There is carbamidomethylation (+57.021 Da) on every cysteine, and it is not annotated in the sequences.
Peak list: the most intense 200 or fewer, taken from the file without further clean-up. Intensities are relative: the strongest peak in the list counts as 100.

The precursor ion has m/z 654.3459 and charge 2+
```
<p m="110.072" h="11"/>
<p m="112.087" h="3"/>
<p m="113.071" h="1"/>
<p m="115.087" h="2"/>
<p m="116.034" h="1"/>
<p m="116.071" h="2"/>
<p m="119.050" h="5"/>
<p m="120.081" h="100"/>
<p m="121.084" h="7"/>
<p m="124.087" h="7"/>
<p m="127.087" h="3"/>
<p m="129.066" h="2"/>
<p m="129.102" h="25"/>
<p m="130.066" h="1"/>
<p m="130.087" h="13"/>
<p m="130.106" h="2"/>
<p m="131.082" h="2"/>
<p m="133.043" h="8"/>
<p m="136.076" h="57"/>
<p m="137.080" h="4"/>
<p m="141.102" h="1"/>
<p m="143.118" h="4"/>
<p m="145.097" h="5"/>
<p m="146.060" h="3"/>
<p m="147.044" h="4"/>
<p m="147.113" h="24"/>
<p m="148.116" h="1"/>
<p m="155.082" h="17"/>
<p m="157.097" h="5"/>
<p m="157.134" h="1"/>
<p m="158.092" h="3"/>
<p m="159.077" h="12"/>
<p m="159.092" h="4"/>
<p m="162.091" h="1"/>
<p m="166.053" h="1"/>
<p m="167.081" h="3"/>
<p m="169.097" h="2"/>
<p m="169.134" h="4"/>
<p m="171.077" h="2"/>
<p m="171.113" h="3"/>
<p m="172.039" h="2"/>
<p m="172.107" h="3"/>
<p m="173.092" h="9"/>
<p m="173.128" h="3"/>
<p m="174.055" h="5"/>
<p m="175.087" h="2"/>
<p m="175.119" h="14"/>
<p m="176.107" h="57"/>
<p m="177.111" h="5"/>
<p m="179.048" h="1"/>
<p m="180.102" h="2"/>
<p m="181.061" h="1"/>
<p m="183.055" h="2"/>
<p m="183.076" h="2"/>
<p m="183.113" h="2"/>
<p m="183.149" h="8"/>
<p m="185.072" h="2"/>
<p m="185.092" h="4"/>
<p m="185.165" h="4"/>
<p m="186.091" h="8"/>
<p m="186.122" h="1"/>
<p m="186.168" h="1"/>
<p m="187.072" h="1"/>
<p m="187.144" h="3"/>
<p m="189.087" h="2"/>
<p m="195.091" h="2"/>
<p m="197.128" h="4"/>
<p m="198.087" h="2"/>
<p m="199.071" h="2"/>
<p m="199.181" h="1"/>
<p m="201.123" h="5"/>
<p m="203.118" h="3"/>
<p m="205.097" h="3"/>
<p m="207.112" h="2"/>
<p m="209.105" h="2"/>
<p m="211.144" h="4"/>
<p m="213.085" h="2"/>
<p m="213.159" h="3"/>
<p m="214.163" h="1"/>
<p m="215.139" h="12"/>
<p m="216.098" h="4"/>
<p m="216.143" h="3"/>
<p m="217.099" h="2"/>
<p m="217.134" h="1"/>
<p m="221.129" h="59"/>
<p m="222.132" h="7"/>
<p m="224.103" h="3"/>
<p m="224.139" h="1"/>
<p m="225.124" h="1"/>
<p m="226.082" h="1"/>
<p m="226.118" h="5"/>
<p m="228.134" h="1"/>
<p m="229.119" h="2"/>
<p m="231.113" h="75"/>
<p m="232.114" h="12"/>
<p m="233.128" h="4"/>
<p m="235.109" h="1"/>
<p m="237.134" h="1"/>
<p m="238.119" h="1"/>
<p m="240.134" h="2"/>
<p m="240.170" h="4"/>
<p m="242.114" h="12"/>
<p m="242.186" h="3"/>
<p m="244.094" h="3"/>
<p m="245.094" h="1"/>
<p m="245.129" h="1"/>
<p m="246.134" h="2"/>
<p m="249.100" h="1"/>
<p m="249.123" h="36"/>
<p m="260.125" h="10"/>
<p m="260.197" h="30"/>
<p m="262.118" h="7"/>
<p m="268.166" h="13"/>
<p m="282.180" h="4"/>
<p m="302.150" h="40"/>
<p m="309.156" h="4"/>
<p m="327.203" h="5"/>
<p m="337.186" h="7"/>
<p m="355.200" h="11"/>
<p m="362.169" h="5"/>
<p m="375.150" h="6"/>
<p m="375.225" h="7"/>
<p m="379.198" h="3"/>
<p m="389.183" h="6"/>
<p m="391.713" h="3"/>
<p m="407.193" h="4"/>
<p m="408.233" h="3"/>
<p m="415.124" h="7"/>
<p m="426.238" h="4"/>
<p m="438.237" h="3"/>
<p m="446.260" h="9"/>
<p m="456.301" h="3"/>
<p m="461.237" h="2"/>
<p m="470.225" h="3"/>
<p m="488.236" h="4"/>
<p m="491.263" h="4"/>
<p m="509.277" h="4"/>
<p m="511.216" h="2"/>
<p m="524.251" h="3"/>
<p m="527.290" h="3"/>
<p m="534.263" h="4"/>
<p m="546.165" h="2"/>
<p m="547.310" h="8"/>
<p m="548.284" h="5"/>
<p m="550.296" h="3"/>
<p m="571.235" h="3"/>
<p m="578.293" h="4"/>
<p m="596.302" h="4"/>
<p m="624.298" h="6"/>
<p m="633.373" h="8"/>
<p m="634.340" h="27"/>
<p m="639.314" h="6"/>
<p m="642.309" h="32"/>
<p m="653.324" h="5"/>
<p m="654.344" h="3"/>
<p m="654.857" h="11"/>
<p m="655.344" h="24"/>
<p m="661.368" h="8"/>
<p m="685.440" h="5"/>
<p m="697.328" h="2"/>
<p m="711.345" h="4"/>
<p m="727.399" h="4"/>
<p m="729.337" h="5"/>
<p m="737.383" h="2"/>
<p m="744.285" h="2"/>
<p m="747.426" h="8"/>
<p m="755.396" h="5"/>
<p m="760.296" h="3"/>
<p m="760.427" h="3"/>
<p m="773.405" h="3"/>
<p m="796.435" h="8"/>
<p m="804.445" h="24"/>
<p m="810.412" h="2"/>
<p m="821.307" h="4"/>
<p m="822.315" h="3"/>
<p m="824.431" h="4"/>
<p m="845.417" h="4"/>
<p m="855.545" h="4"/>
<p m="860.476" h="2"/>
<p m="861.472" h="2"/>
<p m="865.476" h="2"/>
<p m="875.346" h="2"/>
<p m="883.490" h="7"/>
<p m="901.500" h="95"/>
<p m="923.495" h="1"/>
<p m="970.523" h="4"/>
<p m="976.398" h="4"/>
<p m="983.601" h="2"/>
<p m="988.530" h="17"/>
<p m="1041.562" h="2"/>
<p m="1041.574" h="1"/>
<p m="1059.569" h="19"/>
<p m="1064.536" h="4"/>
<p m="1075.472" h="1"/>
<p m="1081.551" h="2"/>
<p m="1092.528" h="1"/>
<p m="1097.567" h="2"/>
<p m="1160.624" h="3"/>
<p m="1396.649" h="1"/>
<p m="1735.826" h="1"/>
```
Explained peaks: 120.08: imm(F); 901.50: y9; 231.11: b2-H2O; 221.13: a2; 302.15: b3-H2O; 249.12: b2; 260.20: y2; 634.34: y6; 129.10: y1-H2O; 804.45: y8; 147.11: y1; 1059.57: y11; 155.08: internal PG; 988.53: y10; 130.09: y1-NH3; 268.17: internal PGL; 242.11: internal SPG; 232.11: b2-H2O M+1; 159.08: internal AS; 355.20: internal SPGL; 260.13: internal TAS; 173.09: internal TA; 446.26: y4; 547.31: y5; 747.43: y7; 222.13: a2 M+1; 375.23: y3; 121.08: imm(F) M+1; 883.49: y9-H2O; 389.18: b4-H2O; 375.15: internal STAD; 201.12: internal LS; 145.10: internal TA-CO; 157.10: internal SP-CO; 407.19: b4; 185.09: internal SP; 970.52: y10-H2O; 143.12: internal GL-CO; 379.20: a4; 654.34: p++; 224.10: internal SPG-H2O; 173.13: internal LS-CO; 127.09: internal PG-CO; 242.19: y2-H2O; 171.11: internal GL; 167.08: internal SP-H2O; 1160.62: y12; 171.08: internal ST-H2O; 1041.56: y11-H2O; 189.09: internal ST; 131.08: internal AS-CO; 183.11: internal LS-H2O; 130.11: y1-H2O M+1; 229.12: internal DL; 187.07: internal AD; 148.12: y1 M+1
Putative peptide: FTASPGLSTADLK, 99%
Mods: none
Molecular formula: C58H94N14O20
Monoisotopic mass: 1306.6769 Da
Precursor mass error: +0.3 ppm
Share of listed intensity explained: 56%
Bonds covered: 12 of 12
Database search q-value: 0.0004
Neutral mass: 1306.677 Da
Order taken from the database: none

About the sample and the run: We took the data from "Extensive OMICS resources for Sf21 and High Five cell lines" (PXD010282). The study covers Spodoptera frugiperda and Trichoplusia ni. Conditions of this sample: strain: Sf21; material: cells; extract: tryptic peptides, high pH reversed-phase prefractionated; method: MaxQuant Andromeda peak list, HCD FTMS. enzyme=trypsin. Processing: isotope clusters collapsed and converted to charge 1; other peaks left as measured.